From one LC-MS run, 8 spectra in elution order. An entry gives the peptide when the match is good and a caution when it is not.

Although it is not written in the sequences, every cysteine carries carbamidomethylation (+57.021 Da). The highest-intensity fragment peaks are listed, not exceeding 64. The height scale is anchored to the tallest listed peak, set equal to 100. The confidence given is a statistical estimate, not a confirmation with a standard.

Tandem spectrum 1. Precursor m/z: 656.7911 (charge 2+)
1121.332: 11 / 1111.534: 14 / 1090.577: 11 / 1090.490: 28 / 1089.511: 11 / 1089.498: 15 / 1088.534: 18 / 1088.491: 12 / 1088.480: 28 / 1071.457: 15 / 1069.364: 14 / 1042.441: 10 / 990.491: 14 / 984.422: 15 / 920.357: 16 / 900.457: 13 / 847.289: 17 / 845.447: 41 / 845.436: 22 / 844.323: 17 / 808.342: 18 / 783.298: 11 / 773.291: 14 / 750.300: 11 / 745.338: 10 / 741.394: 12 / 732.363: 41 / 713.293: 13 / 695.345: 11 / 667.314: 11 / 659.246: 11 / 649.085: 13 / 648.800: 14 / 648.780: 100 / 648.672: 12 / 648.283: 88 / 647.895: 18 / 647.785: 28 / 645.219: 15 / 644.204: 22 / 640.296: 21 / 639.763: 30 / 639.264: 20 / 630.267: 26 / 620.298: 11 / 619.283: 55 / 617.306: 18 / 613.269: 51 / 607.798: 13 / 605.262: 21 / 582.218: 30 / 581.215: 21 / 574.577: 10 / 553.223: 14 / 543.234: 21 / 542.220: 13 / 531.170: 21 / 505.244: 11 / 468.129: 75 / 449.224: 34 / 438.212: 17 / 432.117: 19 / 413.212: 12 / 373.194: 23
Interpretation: SHY[+79.9663]LLNESNR
Conf.: 99%
Alternatives: nothing close
PTMs: phosphorylation on Y3
Molecular formula: C52H82N17O21P
Precursor mass error: +5.2 ppm
Bond coverage: 6 of 9
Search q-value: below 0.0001
Fragment ions:
1121.332: 11 n/a / 1111.534: 14 n/a / 1090.577: 11 n/a / 1090.490: 28 n/a / 1089.511: 11 n/a / 1089.498: 15 n/a / 1088.534: 18 n/a / 1088.491: 12 n/a / 1088.480: 28 y8 / 1071.457: 15 y8-NH3 / 1069.364: 14 n/a / 1042.441: 10 n/a / 990.491: 14 n/a / 984.422: 15 n/a / 920.357: 16 b7-NH3 / 900.457: 13 n/a / 847.289: 17 n/a / 845.447: 41 y7 / 845.436: 22 n/a / 844.323: 17 n/a / 808.342: 18 b6 / 783.298: 11 n/a / 773.291: 14 n/a / 750.300: 11 n/a / 745.338: 10 n/a / 741.394: 12 n/a / 732.363: 41 y6 / 713.293: 13 n/a / 695.345: 11 n/a / 667.314: 11 n/a / 659.246: 11 n/a / 649.085: 13 n/a / 648.800: 14 n/a / 648.780: 100 parent-NH3^2 13C / 648.672: 12 n/a / 648.283: 88 parent-NH3^2 / 647.895: 18 n/a / 647.785: 28 parent-H2O^2 / 645.219: 15 n/a / 644.204: 22 n/a / 640.296: 21 n/a / 639.763: 30 n/a / 639.264: 20 n/a / 630.267: 26 n/a / 620.298: 11 n/a / 619.283: 55 y5 / 617.306: 18 n/a / 613.269: 51 y9^2 / 607.798: 13 parent-H3PO4^2 / 605.262: 21 n/a / 582.218: 30 n/a / 581.215: 21 b4 / 574.577: 10 n/a / 553.223: 14 n/a / 543.234: 21 n/a / 542.220: 13 n/a / 531.170: 21 n/a / 505.244: 11 y4 / 468.129: 75 b3 / 449.224: 34 n/a / 438.212: 17 n/a / 432.117: 19 n/a / 413.212: 12 n/a / 373.194: 23 n/a

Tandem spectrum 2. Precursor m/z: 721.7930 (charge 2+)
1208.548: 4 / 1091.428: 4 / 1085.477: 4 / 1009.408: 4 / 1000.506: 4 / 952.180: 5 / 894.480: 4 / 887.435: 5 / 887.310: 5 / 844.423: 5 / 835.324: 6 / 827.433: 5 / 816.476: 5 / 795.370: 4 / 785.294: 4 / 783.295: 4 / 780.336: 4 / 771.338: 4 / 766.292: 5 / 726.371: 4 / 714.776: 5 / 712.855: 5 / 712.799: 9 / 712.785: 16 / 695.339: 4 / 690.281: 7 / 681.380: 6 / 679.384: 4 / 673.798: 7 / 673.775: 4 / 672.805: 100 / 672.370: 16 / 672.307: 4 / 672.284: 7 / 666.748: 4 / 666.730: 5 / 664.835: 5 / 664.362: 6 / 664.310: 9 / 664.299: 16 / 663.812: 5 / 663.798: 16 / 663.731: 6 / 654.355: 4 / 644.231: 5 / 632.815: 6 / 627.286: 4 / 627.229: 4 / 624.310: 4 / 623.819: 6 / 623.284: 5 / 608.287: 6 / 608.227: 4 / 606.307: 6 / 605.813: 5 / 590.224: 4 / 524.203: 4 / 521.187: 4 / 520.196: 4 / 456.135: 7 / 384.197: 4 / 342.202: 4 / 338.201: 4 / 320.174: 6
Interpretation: EFRNPS[+79.9663]IY[+79.9663]EK
Conf.: 60%
Alternatives: something unlisted, 40%
Fragment ions:
1208.548: 4 n/a / 1091.428: 4 n/a / 1085.477: 4 n/a / 1009.408: 4 n/a / 1000.506: 4 n/a / 952.180: 5 n/a / 894.480: 4 n/a / 887.435: 5 n/a / 887.310: 5 n/a / 844.423: 5 n/a / 835.324: 6 n/a / 827.433: 5 n/a / 816.476: 5 n/a / 795.370: 4 n/a / 785.294: 4 n/a / 783.295: 4 n/a / 780.336: 4 n/a / 771.338: 4 n/a / 766.292: 5 n/a / 726.371: 4 n/a / 714.776: 5 n/a / 712.855: 5 n/a / 712.799: 9 n/a / 712.785: 16 parent-H2O^2 / 695.339: 4 n/a / 690.281: 7 n/a / 681.380: 6 n/a / 679.384: 4 n/a / 673.798: 7 n/a / 673.775: 4 n/a / 672.805: 100 parent-H3PO4^2 / 672.370: 16 n/a / 672.307: 4 n/a / 672.284: 7 n/a / 666.748: 4 n/a / 666.730: 5 n/a / 664.835: 5 n/a / 664.362: 6 n/a / 664.310: 9 n/a / 664.299: 16 n/a / 663.812: 5 n/a / 663.798: 16 n/a / 663.731: 6 n/a / 654.355: 4 n/a / 644.231: 5 n/a / 632.815: 6 n/a / 627.286: 4 b5-NH3 / 627.229: 4 n/a / 624.310: 4 n/a / 623.819: 6 n/a / 623.284: 5 n/a / 608.287: 6 y9-H3PO4^2 / 608.227: 4 n/a / 606.307: 6 n/a / 605.813: 5 n/a / 590.224: 4 n/a / 524.203: 4 n/a / 521.187: 4 n/a / 520.196: 4 n/a / 456.135: 7 n/a / 384.197: 4 n/a / 342.202: 4 n/a / 338.201: 4 n/a / 320.174: 6 n/a

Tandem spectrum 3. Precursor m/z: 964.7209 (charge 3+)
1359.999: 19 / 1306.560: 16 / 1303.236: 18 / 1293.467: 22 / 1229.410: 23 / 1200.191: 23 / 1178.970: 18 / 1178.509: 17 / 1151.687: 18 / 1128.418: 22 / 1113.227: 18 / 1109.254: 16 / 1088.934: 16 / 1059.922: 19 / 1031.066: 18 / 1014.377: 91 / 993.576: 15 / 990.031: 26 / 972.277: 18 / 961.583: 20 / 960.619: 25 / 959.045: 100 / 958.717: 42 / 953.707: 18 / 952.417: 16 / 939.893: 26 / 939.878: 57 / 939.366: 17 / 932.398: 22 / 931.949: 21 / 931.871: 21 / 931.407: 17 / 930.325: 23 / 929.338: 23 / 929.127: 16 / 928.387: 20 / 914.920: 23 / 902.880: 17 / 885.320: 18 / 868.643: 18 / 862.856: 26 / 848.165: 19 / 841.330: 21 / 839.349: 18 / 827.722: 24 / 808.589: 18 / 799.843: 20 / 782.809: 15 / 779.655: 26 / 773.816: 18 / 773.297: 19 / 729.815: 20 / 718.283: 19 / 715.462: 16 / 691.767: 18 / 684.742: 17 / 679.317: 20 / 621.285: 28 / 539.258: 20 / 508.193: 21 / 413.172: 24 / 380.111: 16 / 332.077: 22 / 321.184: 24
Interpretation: RGPNYTSGY[+79.9663]GTNSELSNPS[+79.9663]ETESER
Conf.: 40%
Alternatives: RGPNY[+79.9663]TSGYGTNSELSNPS[+79.9663]ETESER, 30%; something unlisted, 30%
Fragment ions (best match):
1359.999: 19 y24-NH3^2 / 1306.560: 16 n/a / 1303.236: 18 n/a / 1293.467: 22 n/a / 1229.410: 23 n/a / 1200.191: 23 n/a / 1178.970: 18 n/a / 1178.509: 17 n/a / 1151.687: 18 n/a / 1128.418: 22 y9 / 1113.227: 18 n/a / 1109.254: 16 n/a / 1088.934: 16 n/a / 1059.922: 19 n/a / 1031.066: 18 n/a / 1014.377: 91 y8 / 993.576: 15 n/a / 990.031: 26 n/a / 972.277: 18 n/a / 961.583: 20 n/a / 960.619: 25 n/a / 959.045: 100 parent-NH3^3 / 958.717: 42 parent-H2O^3 / 953.707: 18 n/a / 952.417: 16 n/a / 939.893: 26 b17^2 / 939.878: 57 n/a / 939.366: 17 n/a / 932.398: 22 n/a / 931.949: 21 n/a / 931.871: 21 n/a / 931.407: 17 n/a / 930.325: 23 n/a / 929.338: 23 n/a / 929.127: 16 n/a / 928.387: 20 n/a / 914.920: 23 n/a / 902.880: 17 n/a / 885.320: 18 n/a / 868.643: 18 n/a / 862.856: 26 n/a / 848.165: 19 n/a / 841.330: 21 n/a / 839.349: 18 b15^2 / 827.722: 24 n/a / 808.589: 18 n/a / 799.843: 20 n/a / 782.809: 15 b14^2 / 779.655: 26 n/a / 773.816: 18 n/a / 773.297: 19 n/a / 729.815: 20 n/a / 718.283: 19 b13^2 / 715.462: 16 n/a / 691.767: 18 n/a / 684.742: 17 n/a / 679.317: 20 n/a / 621.285: 28 y5 / 539.258: 20 n/a / 508.193: 21 n/a / 413.172: 24 n/a / 380.111: 16 n/a / 332.077: 22 n/a / 321.184: 24 n/a

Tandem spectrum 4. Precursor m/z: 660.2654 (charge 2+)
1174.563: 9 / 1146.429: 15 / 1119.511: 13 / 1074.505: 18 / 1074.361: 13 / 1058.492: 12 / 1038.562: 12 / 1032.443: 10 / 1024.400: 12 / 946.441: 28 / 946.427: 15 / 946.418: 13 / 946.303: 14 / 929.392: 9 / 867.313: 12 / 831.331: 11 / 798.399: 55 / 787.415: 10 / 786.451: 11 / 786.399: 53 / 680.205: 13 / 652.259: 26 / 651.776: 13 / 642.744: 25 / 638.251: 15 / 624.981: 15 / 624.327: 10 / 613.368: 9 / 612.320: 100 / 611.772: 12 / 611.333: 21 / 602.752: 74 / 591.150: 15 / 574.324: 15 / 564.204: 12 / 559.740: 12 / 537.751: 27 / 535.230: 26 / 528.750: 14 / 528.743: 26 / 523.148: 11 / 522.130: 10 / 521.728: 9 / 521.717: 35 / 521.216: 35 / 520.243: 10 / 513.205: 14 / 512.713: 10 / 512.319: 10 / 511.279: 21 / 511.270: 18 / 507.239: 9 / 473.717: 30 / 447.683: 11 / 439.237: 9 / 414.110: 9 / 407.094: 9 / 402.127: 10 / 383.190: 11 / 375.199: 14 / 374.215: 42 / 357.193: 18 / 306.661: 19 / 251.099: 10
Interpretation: DYY[+79.9663]WTHQAR
Conf.: 98%
Alternatives: nothing close
PTMs: phosphorylation on Y3
Molecular formula: C57H75N16O19P
Precursor mass error: +2.3 ppm
Bond coverage: 7 of 8
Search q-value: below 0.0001
Fragment ions:
1174.563: 9 n/a / 1146.429: 15 n/a / 1119.511: 13 n/a / 1074.505: 18 n/a / 1074.361: 13 b7 / 1058.492: 12 n/a / 1038.562: 12 n/a / 1032.443: 10 n/a / 1024.400: 12 y7-NH3 / 946.441: 28 n/a / 946.427: 15 n/a / 946.418: 13 n/a / 946.303: 14 b6 / 929.392: 9 n/a / 867.313: 12 n/a / 831.331: 11 n/a / 798.399: 55 y6 / 787.415: 10 n/a / 786.451: 11 n/a / 786.399: 53 n/a / 680.205: 13 n/a / 652.259: 26 n/a / 651.776: 13 n/a / 642.744: 25 n/a / 638.251: 15 n/a / 624.981: 15 n/a / 624.327: 10 n/a / 613.368: 9 n/a / 612.320: 100 y5 / 611.772: 12 n/a / 611.333: 21 n/a / 602.752: 74 y8^2 / 591.150: 15 n/a / 574.324: 15 n/a / 564.204: 12 b8-H2O^2 / 559.740: 12 n/a / 537.751: 27 n/a / 535.230: 26 n/a / 528.750: 14 n/a / 528.743: 26 n/a / 523.148: 11 n/a / 522.130: 10 b3 / 521.728: 9 n/a / 521.717: 35 y7^2 13C / 521.216: 35 y7^2 / 520.243: 10 n/a / 513.205: 14 n/a / 512.713: 10 y7-NH3^2 / 512.319: 10 n/a / 511.279: 21 n/a / 511.270: 18 y4 / 507.239: 9 n/a / 473.717: 30 n/a / 447.683: 11 n/a / 439.237: 9 n/a / 414.110: 9 n/a / 407.094: 9 n/a / 402.127: 10 n/a / 383.190: 11 n/a / 375.199: 14 n/a / 374.215: 42 y3 / 357.193: 18 y3-NH3 / 306.661: 19 y5^2 / 251.099: 10 a2
Further peaks fit a co-eluting peptide: FVQCPDGELQK [z=2] - b3 at 375.20, b4 at 535.23, y7 at 786.40, y8 at 946.43

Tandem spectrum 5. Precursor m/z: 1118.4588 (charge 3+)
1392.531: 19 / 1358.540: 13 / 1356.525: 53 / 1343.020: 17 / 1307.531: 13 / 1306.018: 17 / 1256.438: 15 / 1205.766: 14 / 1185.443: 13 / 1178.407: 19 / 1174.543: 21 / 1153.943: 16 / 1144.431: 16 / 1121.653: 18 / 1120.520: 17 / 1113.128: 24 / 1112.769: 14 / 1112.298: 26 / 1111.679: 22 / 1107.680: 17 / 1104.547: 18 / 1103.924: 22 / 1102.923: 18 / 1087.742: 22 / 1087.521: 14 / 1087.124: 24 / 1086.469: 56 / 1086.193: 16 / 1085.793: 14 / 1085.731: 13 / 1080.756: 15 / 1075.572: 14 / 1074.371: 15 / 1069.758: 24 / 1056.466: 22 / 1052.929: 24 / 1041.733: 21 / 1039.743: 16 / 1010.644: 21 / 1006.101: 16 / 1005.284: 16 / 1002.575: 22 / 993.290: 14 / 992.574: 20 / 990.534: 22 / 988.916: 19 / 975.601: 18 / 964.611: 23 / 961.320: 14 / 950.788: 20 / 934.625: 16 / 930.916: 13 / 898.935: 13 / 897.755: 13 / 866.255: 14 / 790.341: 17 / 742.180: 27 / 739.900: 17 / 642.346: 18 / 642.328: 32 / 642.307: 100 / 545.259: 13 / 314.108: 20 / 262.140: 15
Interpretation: ITETGAVKPTGECSGEQS[+79.9663]PDTNY[+79.9663]EPPGEDK
Conf.: 20%
Alternatives: ITETGAVKPTGECS[+79.9663]GEQS[+79.9663]PDTNYEPPGEDK, 10%; something unlisted, 70%
Fragment ions (best match):
1392.531: 19 n/a / 1358.540: 13 n/a / 1356.525: 53 b24^2 / 1343.020: 17 n/a / 1307.531: 13 b24-H3PO4^2 / 1306.018: 17 n/a / 1256.438: 15 n/a / 1205.766: 14 n/a / 1185.443: 13 n/a / 1178.407: 19 y20^2 / 1174.543: 21 n/a / 1153.943: 16 n/a / 1144.431: 16 n/a / 1121.653: 18 n/a / 1120.520: 17 n/a / 1113.128: 24 n/a / 1112.769: 14 n/a / 1112.298: 26 n/a / 1111.679: 22 n/a / 1107.680: 17 n/a / 1104.547: 18 n/a / 1103.924: 22 n/a / 1102.923: 18 n/a / 1087.742: 22 n/a / 1087.521: 14 n/a / 1087.124: 24 n/a / 1086.469: 56 n/a / 1086.193: 16 n/a / 1085.793: 14 parent-H3PO4^3 / 1085.731: 13 n/a / 1080.756: 15 y29^3 / 1075.572: 14 n/a / 1074.371: 15 n/a / 1069.758: 24 n/a / 1056.466: 22 n/a / 1052.929: 24 n/a / 1041.733: 21 n/a / 1039.743: 16 n/a / 1010.644: 21 n/a / 1006.101: 16 n/a / 1005.284: 16 n/a / 1002.575: 22 n/a / 993.290: 14 n/a / 992.574: 20 n/a / 990.534: 22 n/a / 988.916: 19 n/a / 975.601: 18 n/a / 964.611: 23 n/a / 961.320: 14 n/a / 950.788: 20 n/a / 934.625: 16 n/a / 930.916: 13 n/a / 898.935: 13 n/a / 897.755: 13 n/a / 866.255: 14 n/a / 790.341: 17 n/a / 742.180: 27 n/a / 739.900: 17 n/a / 642.346: 18 n/a / 642.328: 32 n/a / 642.307: 100 y6 / 545.259: 13 y5 / 314.108: 20 n/a / 262.140: 15 y2

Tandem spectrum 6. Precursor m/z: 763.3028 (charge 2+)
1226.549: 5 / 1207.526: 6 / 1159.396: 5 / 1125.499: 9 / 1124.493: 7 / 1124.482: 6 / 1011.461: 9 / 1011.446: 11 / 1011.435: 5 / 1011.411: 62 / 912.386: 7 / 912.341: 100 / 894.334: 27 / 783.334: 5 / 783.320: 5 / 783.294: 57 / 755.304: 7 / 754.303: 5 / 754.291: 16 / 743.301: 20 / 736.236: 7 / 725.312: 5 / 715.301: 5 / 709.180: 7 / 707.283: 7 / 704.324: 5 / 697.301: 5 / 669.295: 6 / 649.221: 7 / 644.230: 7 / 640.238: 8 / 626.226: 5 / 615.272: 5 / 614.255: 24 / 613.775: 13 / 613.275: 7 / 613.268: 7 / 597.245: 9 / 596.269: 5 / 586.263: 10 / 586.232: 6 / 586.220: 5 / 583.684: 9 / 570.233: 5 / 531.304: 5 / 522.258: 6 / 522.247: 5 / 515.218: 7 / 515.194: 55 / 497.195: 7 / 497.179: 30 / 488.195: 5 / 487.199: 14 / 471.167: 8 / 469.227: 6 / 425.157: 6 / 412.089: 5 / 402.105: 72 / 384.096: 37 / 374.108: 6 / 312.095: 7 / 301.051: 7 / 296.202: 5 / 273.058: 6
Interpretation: GY[+79.9663]TLVEY[+79.9663]ETYK
Conf.: 95%
Alternatives: nothing close
PTMs: phosphorylation on Y2 and phosphorylation on Y7
Molecular formula: C64H94N12O27P2
Precursor mass error: +5.5 ppm
Bond coverage: 5 of 10
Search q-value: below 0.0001
Fragment ions:
1226.549: 5 n/a / 1207.526: 6 y9-H2O / 1159.396: 5 n/a / 1125.499: 9 y8 13C / 1124.493: 7 y8 / 1124.482: 6 n/a / 1011.461: 9 n/a / 1011.446: 11 n/a / 1011.435: 5 n/a / 1011.411: 62 y7 / 912.386: 7 n/a / 912.341: 100 y6 / 894.334: 27 y6-H2O / 783.334: 5 n/a / 783.320: 5 n/a / 783.294: 57 y5 / 755.304: 7 n/a / 754.303: 5 n/a / 754.291: 16 parent-H2O^2 / 743.301: 20 b6 / 736.236: 7 n/a / 725.312: 5 n/a / 715.301: 5 n/a / 709.180: 7 n/a / 707.283: 7 n/a / 704.324: 5 n/a / 697.301: 5 n/a / 669.295: 6 n/a / 649.221: 7 n/a / 644.230: 7 n/a / 640.238: 8 n/a / 626.226: 5 n/a / 615.272: 5 n/a / 614.255: 24 b5 / 613.775: 13 n/a / 613.275: 7 y9^2 / 613.268: 7 n/a / 597.245: 9 n/a / 596.269: 5 n/a / 586.263: 10 a5 / 586.232: 6 n/a / 586.220: 5 n/a / 583.684: 9 n/a / 570.233: 5 n/a / 531.304: 5 n/a / 522.258: 6 y4-H2O / 522.247: 5 n/a / 515.218: 7 n/a / 515.194: 55 b4 / 497.195: 7 y7-H2O^2 / 497.179: 30 b4-H2O / 488.195: 5 n/a / 487.199: 14 a4 / 471.167: 8 n/a / 469.227: 6 n/a / 425.157: 6 n/a / 412.089: 5 n/a / 402.105: 72 b3 / 384.096: 37 b3-H2O / 374.108: 6 a3 / 312.095: 7 n/a / 301.051: 7 n/a / 296.202: 5 n/a / 273.058: 6 n/a

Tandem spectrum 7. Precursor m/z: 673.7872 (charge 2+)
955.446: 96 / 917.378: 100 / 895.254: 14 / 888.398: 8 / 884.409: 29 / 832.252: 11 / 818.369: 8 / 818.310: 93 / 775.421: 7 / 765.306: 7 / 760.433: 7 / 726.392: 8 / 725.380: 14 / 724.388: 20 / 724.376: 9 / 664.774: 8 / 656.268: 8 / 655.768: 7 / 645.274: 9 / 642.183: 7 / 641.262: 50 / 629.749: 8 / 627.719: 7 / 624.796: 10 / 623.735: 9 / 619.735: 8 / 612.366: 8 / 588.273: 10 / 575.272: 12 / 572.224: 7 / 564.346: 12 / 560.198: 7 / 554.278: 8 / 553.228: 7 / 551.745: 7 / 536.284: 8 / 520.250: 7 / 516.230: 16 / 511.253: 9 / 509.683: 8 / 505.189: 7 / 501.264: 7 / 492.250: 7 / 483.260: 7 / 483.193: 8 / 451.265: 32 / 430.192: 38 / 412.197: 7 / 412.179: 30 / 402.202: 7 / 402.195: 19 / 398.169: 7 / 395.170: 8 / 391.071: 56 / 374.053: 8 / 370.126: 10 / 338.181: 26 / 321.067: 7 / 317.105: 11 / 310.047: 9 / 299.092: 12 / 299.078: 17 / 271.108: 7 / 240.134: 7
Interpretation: GDGSIVY[+79.9663]LDGDR
Conf.: 90%
Alternatives: nothing close
PTMs: phosphorylation on Y7
Molecular formula: C53H84N15O24P
Precursor mass error: +3.5 ppm
Bond coverage: 5 of 11
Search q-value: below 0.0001
Fragment ions:
955.446: 96 n/a / 917.378: 100 y7 / 895.254: 14 n/a / 888.398: 8 n/a / 884.409: 29 n/a / 832.252: 11 n/a / 818.369: 8 n/a / 818.310: 93 y6 / 775.421: 7 n/a / 765.306: 7 n/a / 760.433: 7 n/a / 726.392: 8 n/a / 725.380: 14 n/a / 724.388: 20 n/a / 724.376: 9 n/a / 664.774: 8 parent-H2O^2 / 656.268: 8 n/a / 655.768: 7 n/a / 645.274: 9 y11^2 / 642.183: 7 n/a / 641.262: 50 n/a / 629.749: 8 n/a / 627.719: 7 n/a / 624.796: 10 parent-H3PO4^2 / 623.735: 9 n/a / 619.735: 8 n/a / 612.366: 8 n/a / 588.273: 10 n/a / 575.272: 12 y5 / 572.224: 7 n/a / 564.346: 12 n/a / 560.198: 7 n/a / 554.278: 8 n/a / 553.228: 7 n/a / 551.745: 7 n/a / 536.284: 8 n/a / 520.250: 7 n/a / 516.230: 16 n/a / 511.253: 9 b6-H2O / 509.683: 8 n/a / 505.189: 7 n/a / 501.264: 7 n/a / 492.250: 7 n/a / 483.260: 7 n/a / 483.193: 8 n/a / 451.265: 32 n/a / 430.192: 38 b5 / 412.197: 7 n/a / 412.179: 30 b5-H2O / 402.202: 7 n/a / 402.195: 19 a5 / 398.169: 7 n/a / 395.170: 8 n/a / 391.071: 56 n/a / 374.053: 8 n/a / 370.126: 10 n/a / 338.181: 26 n/a / 321.067: 7 n/a / 317.105: 11 b4 / 310.047: 9 n/a / 299.092: 12 n/a / 299.078: 17 n/a / 271.108: 7 n/a / 240.134: 7 n/a

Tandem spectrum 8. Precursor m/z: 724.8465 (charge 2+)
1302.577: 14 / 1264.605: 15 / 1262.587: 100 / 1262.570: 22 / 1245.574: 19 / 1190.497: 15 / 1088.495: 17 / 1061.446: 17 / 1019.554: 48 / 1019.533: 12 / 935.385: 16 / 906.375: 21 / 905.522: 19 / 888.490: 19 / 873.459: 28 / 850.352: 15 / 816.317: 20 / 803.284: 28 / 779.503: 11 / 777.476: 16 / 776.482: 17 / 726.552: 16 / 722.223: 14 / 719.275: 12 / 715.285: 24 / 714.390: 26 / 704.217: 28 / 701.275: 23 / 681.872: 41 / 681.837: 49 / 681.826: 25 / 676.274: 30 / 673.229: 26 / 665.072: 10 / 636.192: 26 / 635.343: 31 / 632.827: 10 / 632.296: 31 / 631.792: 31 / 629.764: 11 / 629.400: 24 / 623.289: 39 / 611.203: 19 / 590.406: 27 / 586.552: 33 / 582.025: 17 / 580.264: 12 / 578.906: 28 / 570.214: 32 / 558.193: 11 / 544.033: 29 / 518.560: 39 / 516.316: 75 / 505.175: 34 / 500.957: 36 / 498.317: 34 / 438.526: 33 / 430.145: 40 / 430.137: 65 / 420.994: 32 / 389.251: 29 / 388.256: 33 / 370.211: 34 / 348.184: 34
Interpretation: SVY[+79.9663]GGEFIQQLK
Conf.: 99%
Alternatives: nothing close
PTMs: phosphorylation on Y3
Molecular formula: C63H98N15O22P
Precursor mass error: +2.5 ppm
Bond coverage: 8 of 11
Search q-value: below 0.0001
Fragment ions:
1302.577: 14 b11 / 1264.605: 15 n/a / 1262.587: 100 y10 / 1262.570: 22 n/a / 1245.574: 19 y10-NH3 / 1190.497: 15 n/a / 1088.495: 17 n/a / 1061.446: 17 b9 / 1019.554: 48 y9 / 1019.533: 12 n/a / 935.385: 16 n/a / 906.375: 21 n/a / 905.522: 19 y7 / 888.490: 19 y7-NH3 / 873.459: 28 n/a / 850.352: 15 n/a / 816.317: 20 n/a / 803.284: 28 n/a / 779.503: 11 n/a / 777.476: 16 n/a / 776.482: 17 n/a / 726.552: 16 n/a / 722.223: 14 n/a / 719.275: 12 n/a / 715.285: 24 n/a / 714.390: 26 n/a / 704.217: 28 n/a / 701.275: 23 n/a / 681.872: 41 n/a / 681.837: 49 n/a / 681.826: 25 n/a / 676.274: 30 n/a / 673.229: 26 b6 / 665.072: 10 n/a / 636.192: 26 n/a / 635.343: 31 n/a / 632.827: 10 n/a / 632.296: 31 y10^2 13C / 631.792: 31 y10^2 / 629.764: 11 n/a / 629.400: 24 y5 / 623.289: 39 y10-NH3^2 / 611.203: 19 n/a / 590.406: 27 n/a / 586.552: 33 n/a / 582.025: 17 n/a / 580.264: 12 n/a / 578.906: 28 n/a / 570.214: 32 n/a / 558.193: 11 n/a / 544.033: 29 n/a / 518.560: 39 n/a / 516.316: 75 y4 / 505.175: 34 n/a / 500.957: 36 n/a / 498.317: 34 n/a / 438.526: 33 n/a / 430.145: 40 n/a / 430.137: 65 b3 / 420.994: 32 n/a / 389.251: 29 n/a / 388.256: 33 y3 / 370.211: 34 int. IQQ / 348.184: 34 n/a

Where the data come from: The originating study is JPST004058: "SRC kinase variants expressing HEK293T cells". Organism of origin: Homo sapiens. Sample conditions: strain: HEK293T; material: cell lysate; extract: TiO2 phosphopeptide enrichment. Protein digestion was performed with trypsin.